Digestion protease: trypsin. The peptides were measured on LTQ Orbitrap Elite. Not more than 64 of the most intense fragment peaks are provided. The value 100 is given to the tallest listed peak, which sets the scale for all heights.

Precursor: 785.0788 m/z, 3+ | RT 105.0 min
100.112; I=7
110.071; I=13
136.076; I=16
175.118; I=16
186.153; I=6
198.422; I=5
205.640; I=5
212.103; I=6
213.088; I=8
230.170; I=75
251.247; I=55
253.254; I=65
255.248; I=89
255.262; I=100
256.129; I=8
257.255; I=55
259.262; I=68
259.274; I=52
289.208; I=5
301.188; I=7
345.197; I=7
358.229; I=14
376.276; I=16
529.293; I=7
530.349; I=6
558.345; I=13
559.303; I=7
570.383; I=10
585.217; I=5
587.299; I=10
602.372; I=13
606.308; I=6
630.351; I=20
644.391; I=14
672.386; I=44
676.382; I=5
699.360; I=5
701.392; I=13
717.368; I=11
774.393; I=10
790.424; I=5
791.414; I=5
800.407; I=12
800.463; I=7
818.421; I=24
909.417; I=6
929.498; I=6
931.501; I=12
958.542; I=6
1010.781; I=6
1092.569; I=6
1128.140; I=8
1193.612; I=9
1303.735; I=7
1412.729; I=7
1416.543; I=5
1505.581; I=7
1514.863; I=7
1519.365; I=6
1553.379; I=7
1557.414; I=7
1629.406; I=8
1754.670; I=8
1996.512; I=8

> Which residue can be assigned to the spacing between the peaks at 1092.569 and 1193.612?
The spacing of 101.043 matches threonine (T), whose residue mass is 101.048.

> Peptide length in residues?
The peptide has 20 residues.

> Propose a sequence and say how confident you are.
- [TMT6plex]-GQNTSTITQTYEVAPGTLSR	0.98

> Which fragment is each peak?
{"175.118": "y1", "701.392": "y7", "800.463": "y8", "929.498": "y9", "1092.569": "y10", "1193.612": "y11", "529.293": "b3", "630.351": "b4", "717.368": "b5", "818.421": "b6", "931.501": "b7", "699.360": "b5-H2O", "800.407": "b6-H2O", "790.424": "a6", "136.076": "Imm-Y", "230.170": "intact tag"}